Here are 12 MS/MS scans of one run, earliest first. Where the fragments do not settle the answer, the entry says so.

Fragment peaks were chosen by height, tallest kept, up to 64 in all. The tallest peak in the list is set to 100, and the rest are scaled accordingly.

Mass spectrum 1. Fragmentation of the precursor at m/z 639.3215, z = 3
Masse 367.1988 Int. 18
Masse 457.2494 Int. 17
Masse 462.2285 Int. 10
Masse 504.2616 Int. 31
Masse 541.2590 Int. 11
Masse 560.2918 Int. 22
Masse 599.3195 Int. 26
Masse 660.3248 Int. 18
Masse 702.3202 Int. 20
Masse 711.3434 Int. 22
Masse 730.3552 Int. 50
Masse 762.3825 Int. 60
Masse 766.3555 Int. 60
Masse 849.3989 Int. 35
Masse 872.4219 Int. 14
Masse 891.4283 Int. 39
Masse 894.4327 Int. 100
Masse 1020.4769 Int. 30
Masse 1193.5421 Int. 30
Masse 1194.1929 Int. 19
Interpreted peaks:
457.25	y3
599.32	y5
762.38	y6
891.43	y7
1020.48	y8
660.32	y10(2+)
894.43	y14(2+)
730.36	b12(2+)
504.26	b8-H2O(2+)
Call: KPEEINK[Carbamidomethyl]EEYAAFYK
Estimated confidence: unlikely, 30%
Runners-up: KPEE[Carbamidomethyl]INKEEYAAFYK (unlikely, 20%); KPE[Carbamidomethyl]EINKEEYAAFYK (unlikely, 20%); other (unlikely, 30%)
Measured neutral mass: 1914.943 Da

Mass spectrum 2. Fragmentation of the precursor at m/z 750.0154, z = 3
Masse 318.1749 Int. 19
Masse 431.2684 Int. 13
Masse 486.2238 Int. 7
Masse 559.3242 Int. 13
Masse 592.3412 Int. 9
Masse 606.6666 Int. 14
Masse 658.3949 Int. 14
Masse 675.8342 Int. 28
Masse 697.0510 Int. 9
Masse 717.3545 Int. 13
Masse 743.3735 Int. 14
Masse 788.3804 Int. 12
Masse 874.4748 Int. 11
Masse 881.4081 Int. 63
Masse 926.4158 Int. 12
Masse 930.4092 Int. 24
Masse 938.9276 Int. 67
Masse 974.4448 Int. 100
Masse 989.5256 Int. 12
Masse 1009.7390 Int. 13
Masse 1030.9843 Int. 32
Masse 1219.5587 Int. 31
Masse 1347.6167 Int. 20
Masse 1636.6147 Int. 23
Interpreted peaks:
318.17	y3
431.27	y4
559.32	y5
658.39	y6
874.47	y8
1219.56	y11
1347.62	y12
788.38	y14(2+)
881.41	y16(2+)
938.93	y17(2+)
974.44	y18(2+)
1030.98	y19(2+)
486.22	b5
930.41	y17-NH3(2+)
Call: GELADGEVEKDDDSEVQIGNK with an M+1 precursor
Estimated confidence: confident, 99%
Runners-up: -
PTMs: none | Calculated mass: 2246.0186 Da | Intensity explained: 74% | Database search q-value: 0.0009 | Measured neutral mass: 2247.024 Da (M+1 peak) | Order not fixed by the main ion series: G1-E2, G6-E7, V8-E9, S14-E15, G19-K21

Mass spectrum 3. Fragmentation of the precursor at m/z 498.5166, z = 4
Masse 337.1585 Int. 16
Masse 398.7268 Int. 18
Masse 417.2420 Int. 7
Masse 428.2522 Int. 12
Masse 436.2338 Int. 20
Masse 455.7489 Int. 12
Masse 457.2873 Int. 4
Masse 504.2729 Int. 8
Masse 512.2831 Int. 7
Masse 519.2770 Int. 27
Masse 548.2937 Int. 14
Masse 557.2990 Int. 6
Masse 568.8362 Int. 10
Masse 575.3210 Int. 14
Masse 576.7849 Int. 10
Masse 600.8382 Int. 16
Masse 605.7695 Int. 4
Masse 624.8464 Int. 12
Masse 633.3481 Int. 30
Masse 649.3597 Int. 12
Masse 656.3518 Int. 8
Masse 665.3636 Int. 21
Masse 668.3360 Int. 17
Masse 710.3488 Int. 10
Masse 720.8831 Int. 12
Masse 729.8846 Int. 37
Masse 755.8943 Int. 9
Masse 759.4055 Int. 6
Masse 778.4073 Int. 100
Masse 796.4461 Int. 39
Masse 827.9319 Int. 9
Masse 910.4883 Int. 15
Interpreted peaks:
417.24	y3
600.84	y9(2+)
665.36	y10(2+)
729.88	y11(2+)
778.41	y12(2+)
519.28	y12(3+)
827.93	y13(2+)
337.16	b3
436.23	b4
656.35	y10-H2O(2+)
720.88	y11-H2O(2+)
428.25	internal LEK[Carbamidomethyl]
Call: HAQVPEEARELEK[Carbamidomethyl]ELR
Estimated confidence: unlikely, 20%
Runners-up: HAQVPEEARE[Carbamidomethyl]LEKELR (unlikely, 10%); HAQVPEEARELE[Carbamidomethyl]KELR (unlikely, 5%); other (likely, 65%)
Measured neutral mass: 1990.037 Da

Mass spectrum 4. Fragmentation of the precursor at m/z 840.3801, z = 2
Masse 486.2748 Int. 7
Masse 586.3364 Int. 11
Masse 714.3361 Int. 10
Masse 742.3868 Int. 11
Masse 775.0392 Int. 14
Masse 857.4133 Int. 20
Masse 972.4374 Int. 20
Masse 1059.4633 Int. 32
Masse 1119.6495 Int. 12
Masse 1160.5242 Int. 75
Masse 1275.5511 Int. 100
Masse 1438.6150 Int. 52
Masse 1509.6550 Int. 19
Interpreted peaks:
486.27	y4
742.39	y6
857.41	y7
972.44	y8
1059.46	y9
1160.52	y10
1275.55	y11
1438.62	y12
1509.66	y13
Call: GLAYDTSDDQQD[Dehydrated]ITR
Estimated confidence: possible, 55%
Runners-up: GLAYDTSDDQQDIT[Dehydrated]R (unlikely, 25%); other (unlikely, 20%)
Measured neutral mass: 1678.746 Da

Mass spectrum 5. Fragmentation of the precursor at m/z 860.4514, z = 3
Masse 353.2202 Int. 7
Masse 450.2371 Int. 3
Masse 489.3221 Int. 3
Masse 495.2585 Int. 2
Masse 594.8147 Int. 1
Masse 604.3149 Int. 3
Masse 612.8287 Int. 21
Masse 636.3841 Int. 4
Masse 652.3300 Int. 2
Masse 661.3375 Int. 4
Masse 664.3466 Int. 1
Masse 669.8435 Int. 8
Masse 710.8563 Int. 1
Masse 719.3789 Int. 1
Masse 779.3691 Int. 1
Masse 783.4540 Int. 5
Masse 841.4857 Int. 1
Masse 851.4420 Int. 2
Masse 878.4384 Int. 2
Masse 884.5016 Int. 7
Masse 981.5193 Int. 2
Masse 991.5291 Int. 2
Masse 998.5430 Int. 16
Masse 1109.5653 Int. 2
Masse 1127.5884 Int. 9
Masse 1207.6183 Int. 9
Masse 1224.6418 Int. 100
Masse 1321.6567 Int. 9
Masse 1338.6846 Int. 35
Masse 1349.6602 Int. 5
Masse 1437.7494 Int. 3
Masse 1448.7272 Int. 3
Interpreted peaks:
1127.59	b10
1224.64	b11
612.83	b11(2+)
1338.68	b13
669.84	b13(2+)
1437.75	b14
719.38	b14(2+)
981.52	b19(2+)
1109.57	b10-H2O
1207.62	b11-NH3
604.31	b11-NH3(2+)
1321.66	b13-NH3
661.34	b13-NH3(2+)
Call: GARMHASFIRPGGVAQDLPLGLC[Carbamidomethyl]R
Estimated confidence: possible, 45%
Runners-up: other (possible, 55%)
Measured neutral mass: 2578.332 Da

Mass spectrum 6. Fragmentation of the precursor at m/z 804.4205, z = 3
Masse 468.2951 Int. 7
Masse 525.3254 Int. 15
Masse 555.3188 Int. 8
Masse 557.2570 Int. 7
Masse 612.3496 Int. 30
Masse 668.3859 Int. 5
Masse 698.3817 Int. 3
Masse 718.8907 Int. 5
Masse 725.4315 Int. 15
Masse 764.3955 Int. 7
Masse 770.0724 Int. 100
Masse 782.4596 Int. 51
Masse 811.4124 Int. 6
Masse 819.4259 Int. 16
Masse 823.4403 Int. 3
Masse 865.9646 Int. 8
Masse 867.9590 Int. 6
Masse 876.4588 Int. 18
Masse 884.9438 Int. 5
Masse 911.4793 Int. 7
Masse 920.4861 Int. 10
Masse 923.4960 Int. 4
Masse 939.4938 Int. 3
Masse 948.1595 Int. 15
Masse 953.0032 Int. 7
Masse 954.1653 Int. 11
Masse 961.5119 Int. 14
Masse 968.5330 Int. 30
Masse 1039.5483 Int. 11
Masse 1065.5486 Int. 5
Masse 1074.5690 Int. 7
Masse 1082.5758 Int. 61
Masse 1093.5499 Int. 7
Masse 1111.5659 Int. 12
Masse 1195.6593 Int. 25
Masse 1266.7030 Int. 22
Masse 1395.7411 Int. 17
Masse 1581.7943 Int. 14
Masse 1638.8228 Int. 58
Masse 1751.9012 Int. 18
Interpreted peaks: no assignments
Call: none found
Measured neutral mass: 2410.240 Da

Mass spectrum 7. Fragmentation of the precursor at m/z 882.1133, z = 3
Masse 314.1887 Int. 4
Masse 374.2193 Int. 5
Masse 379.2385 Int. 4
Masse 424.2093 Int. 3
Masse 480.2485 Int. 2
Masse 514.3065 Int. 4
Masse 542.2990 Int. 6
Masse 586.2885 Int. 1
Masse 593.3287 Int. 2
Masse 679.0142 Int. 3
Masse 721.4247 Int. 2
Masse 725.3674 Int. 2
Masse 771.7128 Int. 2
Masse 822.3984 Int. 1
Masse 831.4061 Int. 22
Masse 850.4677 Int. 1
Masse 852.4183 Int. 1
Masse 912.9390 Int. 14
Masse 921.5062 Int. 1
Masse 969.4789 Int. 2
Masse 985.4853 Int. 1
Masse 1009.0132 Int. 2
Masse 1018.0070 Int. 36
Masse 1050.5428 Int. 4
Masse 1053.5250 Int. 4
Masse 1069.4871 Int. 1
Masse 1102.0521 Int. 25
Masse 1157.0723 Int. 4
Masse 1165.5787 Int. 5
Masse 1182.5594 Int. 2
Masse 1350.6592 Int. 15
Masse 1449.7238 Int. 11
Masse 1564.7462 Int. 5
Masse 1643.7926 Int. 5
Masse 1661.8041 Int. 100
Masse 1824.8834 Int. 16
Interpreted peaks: no assignments
Call: unassigned
Measured neutral mass: 2643.318 Da

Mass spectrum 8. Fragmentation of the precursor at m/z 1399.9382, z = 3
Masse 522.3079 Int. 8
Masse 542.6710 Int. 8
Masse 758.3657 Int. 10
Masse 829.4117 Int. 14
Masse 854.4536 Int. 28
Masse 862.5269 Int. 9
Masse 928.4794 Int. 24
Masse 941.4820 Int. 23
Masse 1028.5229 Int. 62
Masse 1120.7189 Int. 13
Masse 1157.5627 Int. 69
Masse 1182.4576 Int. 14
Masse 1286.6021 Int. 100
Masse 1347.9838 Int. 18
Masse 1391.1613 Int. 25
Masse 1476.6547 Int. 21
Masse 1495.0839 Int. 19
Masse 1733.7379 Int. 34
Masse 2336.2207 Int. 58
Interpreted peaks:
522.31	y4
854.45	y7
941.48	y8
1028.52	y9
1157.56	y10
1286.60	y11
758.37	b7
829.41	b8
928.48	b9
1733.74	b16
Call: KEDTGNLAVESSEDEESDNSDDDSDLLEESSGFQSFLR with an M+2 precursor
Estimated confidence: probable, 90%
Runners-up: -
PTMs: none | Calculated mass: 4194.7633 Da | Intensity explained: 67% | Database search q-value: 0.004 | Measured neutral mass: 4196.793 Da (M+2 peak) | Order not fixed by the main ion series: K1-L7, E10-E16, S17-L27, G32-Q34, S35-R38

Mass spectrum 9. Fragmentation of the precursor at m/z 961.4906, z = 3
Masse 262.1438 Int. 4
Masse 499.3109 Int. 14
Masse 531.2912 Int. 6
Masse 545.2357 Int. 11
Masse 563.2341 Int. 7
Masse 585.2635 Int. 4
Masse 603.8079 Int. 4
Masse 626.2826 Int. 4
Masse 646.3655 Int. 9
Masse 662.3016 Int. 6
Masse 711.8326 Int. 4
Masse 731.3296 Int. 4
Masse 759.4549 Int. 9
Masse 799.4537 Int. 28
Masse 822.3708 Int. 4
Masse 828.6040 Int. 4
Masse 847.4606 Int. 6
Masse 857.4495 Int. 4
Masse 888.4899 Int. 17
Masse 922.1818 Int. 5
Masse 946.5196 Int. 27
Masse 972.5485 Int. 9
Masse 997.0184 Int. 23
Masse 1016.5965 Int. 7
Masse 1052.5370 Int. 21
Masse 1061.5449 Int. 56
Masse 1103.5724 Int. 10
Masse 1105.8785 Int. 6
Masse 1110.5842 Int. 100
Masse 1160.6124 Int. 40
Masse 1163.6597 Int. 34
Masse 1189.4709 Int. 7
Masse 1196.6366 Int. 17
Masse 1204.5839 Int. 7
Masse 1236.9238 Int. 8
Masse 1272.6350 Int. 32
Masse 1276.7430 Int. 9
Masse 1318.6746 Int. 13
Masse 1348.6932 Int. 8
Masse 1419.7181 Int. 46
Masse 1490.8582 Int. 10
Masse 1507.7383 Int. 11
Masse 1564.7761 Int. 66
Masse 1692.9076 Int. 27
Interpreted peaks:
646.37	y5
759.45	y6
888.49	y7
1016.60	y8
1163.66	y9
1276.74	y10
1490.86	y12
1692.91	y14
997.02	y17(2+)
1061.54	y18(2+)
1160.61	y20(2+)
563.23	b6
662.30	b7
1052.54	y18-H2O(2+)
Call: TSSDTAVVETAQSDDVIFKEIFPVQR
Estimated confidence: probable, 90%
Runners-up: -
PTMs: none | Calculated mass: 2881.4345 Da | Intensity explained: 37% | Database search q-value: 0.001 | Measured neutral mass: 2881.450 Da | Order not fixed by the main ion series: T1-A6, T10-Q12, S13-D14, D15-V16, F22-R26

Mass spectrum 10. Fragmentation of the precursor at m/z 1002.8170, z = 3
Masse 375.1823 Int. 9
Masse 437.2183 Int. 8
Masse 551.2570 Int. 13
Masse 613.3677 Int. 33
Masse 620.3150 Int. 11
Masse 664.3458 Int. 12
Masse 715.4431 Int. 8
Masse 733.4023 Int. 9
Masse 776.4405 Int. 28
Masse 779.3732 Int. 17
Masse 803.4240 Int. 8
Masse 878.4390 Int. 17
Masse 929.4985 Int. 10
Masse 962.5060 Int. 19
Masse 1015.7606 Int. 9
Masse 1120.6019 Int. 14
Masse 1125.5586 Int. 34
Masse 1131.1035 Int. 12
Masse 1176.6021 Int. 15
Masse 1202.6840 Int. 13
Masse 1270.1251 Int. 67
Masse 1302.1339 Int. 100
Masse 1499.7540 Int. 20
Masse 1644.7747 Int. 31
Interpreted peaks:
613.37	y5
776.44	y6
962.51	y7
1125.56	y8
1644.77	y12
1302.13	y21(2+)
878.44	y13-NH3(2+)
1270.13	y21-CH4SO(2+)
Call: SSDIPSAVLSEM[Oxidation]KQEFDYWYPLDLR with an M+1 precursor
Estimated confidence: probable, 90%
Runners-up: -
PTMs: oxidation on M12 | Calculated mass: 3004.4164 Da | Intensity explained: 64% | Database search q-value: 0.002 | Measured neutral mass: 3005.429 Da (M+1 peak) | Order not fixed by the main ion series: S1-I4, P5-K13, Q14-D17, P21-R25

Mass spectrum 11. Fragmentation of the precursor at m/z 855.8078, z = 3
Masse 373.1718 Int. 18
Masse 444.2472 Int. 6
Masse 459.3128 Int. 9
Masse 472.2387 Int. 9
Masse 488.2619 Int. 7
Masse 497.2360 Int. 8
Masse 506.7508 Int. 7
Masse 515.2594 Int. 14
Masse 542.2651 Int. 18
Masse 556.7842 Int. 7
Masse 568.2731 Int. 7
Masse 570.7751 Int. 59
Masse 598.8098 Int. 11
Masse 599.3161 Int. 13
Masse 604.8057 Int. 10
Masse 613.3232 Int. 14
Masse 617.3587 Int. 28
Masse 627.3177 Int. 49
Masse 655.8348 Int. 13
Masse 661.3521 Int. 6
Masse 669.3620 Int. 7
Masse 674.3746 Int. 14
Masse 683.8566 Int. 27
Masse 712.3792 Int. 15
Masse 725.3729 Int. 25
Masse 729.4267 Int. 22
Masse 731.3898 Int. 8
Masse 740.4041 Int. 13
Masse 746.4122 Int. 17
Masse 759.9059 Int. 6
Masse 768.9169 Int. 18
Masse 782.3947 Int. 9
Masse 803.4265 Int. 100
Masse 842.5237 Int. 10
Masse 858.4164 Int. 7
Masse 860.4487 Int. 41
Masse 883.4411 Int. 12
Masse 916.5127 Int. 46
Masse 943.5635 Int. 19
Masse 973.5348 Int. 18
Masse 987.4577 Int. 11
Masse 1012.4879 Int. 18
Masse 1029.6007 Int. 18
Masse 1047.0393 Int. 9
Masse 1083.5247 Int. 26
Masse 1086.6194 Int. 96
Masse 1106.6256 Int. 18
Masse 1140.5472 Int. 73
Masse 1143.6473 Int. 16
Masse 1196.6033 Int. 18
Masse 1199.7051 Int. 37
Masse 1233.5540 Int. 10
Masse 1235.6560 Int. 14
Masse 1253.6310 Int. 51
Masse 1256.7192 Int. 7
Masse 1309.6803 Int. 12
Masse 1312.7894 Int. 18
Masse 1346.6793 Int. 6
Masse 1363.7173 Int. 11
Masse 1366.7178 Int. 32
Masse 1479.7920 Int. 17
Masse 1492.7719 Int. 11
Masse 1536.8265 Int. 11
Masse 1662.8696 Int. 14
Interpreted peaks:
617.36	y7
746.41	y8
803.43	y9
916.51	y10
1029.60	y11
1086.62	y12
1199.71	y13
1312.79	y14
725.37	b6
782.39	b7
883.44	b8
1012.49	b9
506.75	b9(2+)
1140.55	b10
570.78	b10(2+)
1253.63	b11
627.32	b11(2+)
1366.72	b12
683.86	b12(2+)
1479.79	b13
740.40	b13(2+)
1536.83	b14
768.92	b14(2+)
731.39	b13-H2O(2+)
759.91	b14-H2O(2+)
472.24	internal TEQI
Call: LGH[Carbamidomethyl]NFVGTEQILLGLIGEGTGIAAK
Estimated confidence: possible, 60%
Runners-up: other (possible, 40%)
Measured neutral mass: 2564.402 Da

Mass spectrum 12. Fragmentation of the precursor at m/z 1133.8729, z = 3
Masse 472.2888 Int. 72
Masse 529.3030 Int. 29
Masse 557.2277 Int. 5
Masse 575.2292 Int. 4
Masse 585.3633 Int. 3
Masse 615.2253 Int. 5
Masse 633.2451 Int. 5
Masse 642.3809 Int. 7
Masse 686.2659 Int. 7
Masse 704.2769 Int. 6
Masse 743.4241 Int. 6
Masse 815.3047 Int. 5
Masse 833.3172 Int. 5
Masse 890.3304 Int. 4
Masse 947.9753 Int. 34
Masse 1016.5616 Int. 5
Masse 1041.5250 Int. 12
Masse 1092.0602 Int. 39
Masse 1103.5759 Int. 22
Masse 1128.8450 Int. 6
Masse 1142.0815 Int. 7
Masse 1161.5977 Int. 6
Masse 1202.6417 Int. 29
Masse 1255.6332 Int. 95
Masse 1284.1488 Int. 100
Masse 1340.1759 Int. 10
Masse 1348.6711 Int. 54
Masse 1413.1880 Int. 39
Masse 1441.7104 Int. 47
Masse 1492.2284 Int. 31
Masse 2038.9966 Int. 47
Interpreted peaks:
585.36	y5
642.38	y6
743.42	y7
1103.58	y10
1202.64	y11
1041.53	y18(2+)
1092.06	y19(2+)
1255.63	y22(2+)
1284.15	y23(2+)
1348.67	y24(2+)
1413.19	y25(2+)
1441.71	y26(2+)
1492.23	y27(2+)
575.23	b6
704.28	b7
833.32	b8
890.33	b9
1340.18	y24-NH3(2+)
557.23	b6-H2O
686.27	b7-H2O
815.30	b8-H2O
Call: AESETGEEGPMVTESDIQH[Carbamidomethyl]IVSSWTGIPVEK
Estimated confidence: unlikely, 15%
Runners-up: AESETGEEGPMVTE[Carbamidomethyl]SDIQHIVSSWTGIPVEK (unlikely, 10%); AESETGEEGPMVTESD[Carbamidomethyl]IQHIVSSWTGIPVEK (unlikely, 10%); other (likely, 65%)
Measured neutral mass: 3398.597 Da

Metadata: In terms of species, the sample is from Arabidopsis thaliana. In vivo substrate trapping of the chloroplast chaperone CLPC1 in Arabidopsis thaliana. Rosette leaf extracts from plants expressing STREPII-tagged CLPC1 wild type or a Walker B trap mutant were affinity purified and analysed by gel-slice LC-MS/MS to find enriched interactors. enzyme=trypsin. What were the spectra measured on? Q Exactive.